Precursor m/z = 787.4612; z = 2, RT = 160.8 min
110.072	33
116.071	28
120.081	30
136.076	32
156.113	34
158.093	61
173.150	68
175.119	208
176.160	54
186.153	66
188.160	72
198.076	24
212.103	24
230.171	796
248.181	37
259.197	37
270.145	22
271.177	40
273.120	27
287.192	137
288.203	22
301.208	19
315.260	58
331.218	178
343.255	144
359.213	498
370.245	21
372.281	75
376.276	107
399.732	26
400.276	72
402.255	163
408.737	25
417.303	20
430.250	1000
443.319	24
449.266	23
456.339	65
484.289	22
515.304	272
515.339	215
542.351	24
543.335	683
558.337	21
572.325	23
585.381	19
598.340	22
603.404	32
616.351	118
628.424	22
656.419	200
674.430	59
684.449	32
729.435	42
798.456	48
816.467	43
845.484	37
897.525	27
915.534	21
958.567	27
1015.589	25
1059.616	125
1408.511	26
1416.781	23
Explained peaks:
m/z 175.12: y1
m/z 288.20: y2
m/z 558.34: y5
m/z 845.48: y8
m/z 958.57: y9
m/z 1059.62: y10
m/z 287.19: b1
m/z 400.28: b2
m/z 515.30: b3
m/z 616.35: b4
m/z 729.44: b5
m/z 816.47: b6
m/z 915.53: b7
m/z 158.09: y1-NH3
m/z 271.18: y2-NH3
m/z 370.25: y3-NH3
m/z 484.29: y4-NH3
m/z 598.34: b4-H2O
m/z 798.46: b6-H2O
m/z 897.53: b7-H2O
m/z 259.20: a1
m/z 372.28: a2
m/z 273.12: int TGN
m/z 230.17: whole tag
Suggested sequence: (+229.16)-GLDTISVTGNVLR
Chance of being right: 0.99
Modifications: a TMT 6/10/11-plex tag on the N-terminus
Chemical formula: C65[13C]4H121N18[15N]O22
Theoretical neutral mass: 1572.9038 Da
Explained intensity: 35%
Backbone bonds with an ion: 10 of 12
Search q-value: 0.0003
Neutral mass: 1572.908 Da
Residues whose order the peaks leave open: G9-V11

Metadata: Protease used: trypsin. Instrument = Q Exactive HF; fragmentation = HCD.